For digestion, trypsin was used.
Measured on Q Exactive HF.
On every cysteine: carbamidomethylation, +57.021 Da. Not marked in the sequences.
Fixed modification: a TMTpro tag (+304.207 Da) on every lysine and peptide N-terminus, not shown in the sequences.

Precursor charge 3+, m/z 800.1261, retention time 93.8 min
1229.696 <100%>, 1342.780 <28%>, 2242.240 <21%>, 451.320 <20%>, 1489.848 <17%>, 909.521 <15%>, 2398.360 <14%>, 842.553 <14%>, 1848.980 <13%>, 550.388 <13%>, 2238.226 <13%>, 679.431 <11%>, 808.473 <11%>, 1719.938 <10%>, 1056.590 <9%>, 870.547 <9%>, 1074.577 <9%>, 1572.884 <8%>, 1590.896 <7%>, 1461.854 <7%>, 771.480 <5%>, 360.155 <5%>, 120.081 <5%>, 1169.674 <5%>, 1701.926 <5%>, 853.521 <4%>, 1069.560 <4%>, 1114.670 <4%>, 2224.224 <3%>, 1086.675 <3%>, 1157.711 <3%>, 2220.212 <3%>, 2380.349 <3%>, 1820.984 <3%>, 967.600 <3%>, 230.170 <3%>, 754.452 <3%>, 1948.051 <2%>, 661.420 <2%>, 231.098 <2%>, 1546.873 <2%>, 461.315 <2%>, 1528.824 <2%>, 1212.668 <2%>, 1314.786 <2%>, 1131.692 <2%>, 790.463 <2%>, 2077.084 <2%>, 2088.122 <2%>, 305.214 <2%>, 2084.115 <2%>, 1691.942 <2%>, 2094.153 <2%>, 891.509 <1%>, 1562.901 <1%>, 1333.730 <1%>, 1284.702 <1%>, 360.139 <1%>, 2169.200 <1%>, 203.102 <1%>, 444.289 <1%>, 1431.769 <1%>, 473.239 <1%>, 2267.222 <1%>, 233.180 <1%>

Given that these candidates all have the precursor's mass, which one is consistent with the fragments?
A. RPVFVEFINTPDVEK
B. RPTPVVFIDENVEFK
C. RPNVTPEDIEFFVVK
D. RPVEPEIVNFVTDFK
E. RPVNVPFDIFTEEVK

E fits best. Count the b and y ions that match: 6 for A, 4 for B, 6 for C, 3 for D and 22 for E.

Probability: 99%
Peak identities:
| m/z | ion |
|---|---|
| 1229.696 | b8 |
| 1342.780 | b9 |
| 451.320 | y1 |
| 1489.848 | b10 |
| 909.521 | y5 |
| 2398.360 | precursor |
| 842.553 | a5 |
| 1848.980 | b13 |
| 550.388 | y2 |
| 679.431 | y3 |
| 808.473 | y4 |
| 1719.938 | b12 |
| 1056.590 | y6 |
| 870.547 | b5 |
| 1572.884 | b11-H2O |
| 1590.896 | b11 |
| 1461.854 | a10 |
| 771.480 | b4 |
| 360.155 | internal PFD |
| 120.081 | F immonium |
| 1169.674 | y7 |
| 1701.926 | b12-H2O |
| 853.521 | b5-NH3 |
| 1114.670 | b7 |
| 1086.675 | a7 |
| 1820.984 | a13 |
| 967.600 | b6 |
| 754.452 | b4-NH3 |
| 1948.051 | b14 |
| 661.420 | y3-H2O |
| 231.098 | internal TE |
| 461.315 | b1 |
| 1528.824 | y10 |
| 1212.668 | b8-NH3 |
| 1314.786 | a9 |
| 790.463 | y4-H2O |
| 305.214 | whole tag |
| 1691.942 | a12 |
| 891.509 | y5-H2O |
| 1562.901 | a11 |
| 1284.702 | y8 |
| 360.139 | internal TEE |
| 203.102 | internal TE-CO |
| 1431.769 | y9 |
| 473.239 | internal PFDI |